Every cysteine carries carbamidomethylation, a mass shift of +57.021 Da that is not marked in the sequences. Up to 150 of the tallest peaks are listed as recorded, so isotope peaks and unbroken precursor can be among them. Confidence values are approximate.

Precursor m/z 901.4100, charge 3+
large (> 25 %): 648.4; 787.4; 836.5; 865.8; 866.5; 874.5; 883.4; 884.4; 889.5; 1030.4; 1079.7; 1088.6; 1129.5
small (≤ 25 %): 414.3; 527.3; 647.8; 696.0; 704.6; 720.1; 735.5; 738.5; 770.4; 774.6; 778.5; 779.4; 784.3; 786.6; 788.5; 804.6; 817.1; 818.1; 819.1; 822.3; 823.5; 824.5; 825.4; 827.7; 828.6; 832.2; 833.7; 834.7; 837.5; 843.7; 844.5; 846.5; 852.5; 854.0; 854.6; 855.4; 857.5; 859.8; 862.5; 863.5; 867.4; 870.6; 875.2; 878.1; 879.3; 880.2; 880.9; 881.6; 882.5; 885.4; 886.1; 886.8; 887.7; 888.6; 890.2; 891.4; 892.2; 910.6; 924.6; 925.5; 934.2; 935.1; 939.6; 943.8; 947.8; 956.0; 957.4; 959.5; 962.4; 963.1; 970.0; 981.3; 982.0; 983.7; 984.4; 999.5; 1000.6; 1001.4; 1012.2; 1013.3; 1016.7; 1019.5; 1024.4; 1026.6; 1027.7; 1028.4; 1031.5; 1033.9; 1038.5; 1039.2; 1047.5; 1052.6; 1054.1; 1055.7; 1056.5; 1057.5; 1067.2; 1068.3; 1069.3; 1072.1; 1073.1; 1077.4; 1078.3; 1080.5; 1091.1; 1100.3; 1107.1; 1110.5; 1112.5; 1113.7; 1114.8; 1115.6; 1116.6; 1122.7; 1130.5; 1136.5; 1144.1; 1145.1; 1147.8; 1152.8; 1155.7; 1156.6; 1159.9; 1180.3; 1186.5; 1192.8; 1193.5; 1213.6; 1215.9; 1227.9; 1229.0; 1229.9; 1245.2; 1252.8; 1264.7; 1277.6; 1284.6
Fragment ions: y6 = 648.4; y8 = 836.5; y9 = 999.5; y10 = 1056.5; y12 = 1284.6; y14²⁺ = 787.4; y16²⁺ = 910.6; y19²⁺ = 1088.6; b3 = 414.3; b4 = 527.3; b6 = 784.3; b7 = 883.4; b9 = 1129.5; b14²⁺ = 852.5; b15²⁺ = 934.2; b19²⁺ = 1107.1; b22²⁺ = 1264.7; y19-H2O²⁺ = 1079.7; b7-NH3 = 866.5; b18-H2O²⁺ = 1047.5; y8 isotope = 837.5; b7-NH3 isotope = 867.4; b7 isotope = 884.4; b9 isotope = 1130.5
Top candidate: LWNLPCVFVCENNGYGMGTSVER
Confidence: confident
Elemental formula: C117H176N32O36S3; Calculated monoisotopic mass: 2701.2087 Da; Error: -0.2 ppm; Share of listed intensity explained: 32%; Backbone bonds with an ion: 12 of 22; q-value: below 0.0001; Observed mass: 2701.208 Da

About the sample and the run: This sample is of Magallana gigas origin. Experimental condition: material: gill mitochondria; extract: phosphoprotein-enriched mitochondrial proteins. The peptides come from proteins digested with trypsin. Fragments were measured at unit resolution, so match them within 0.5 m/z.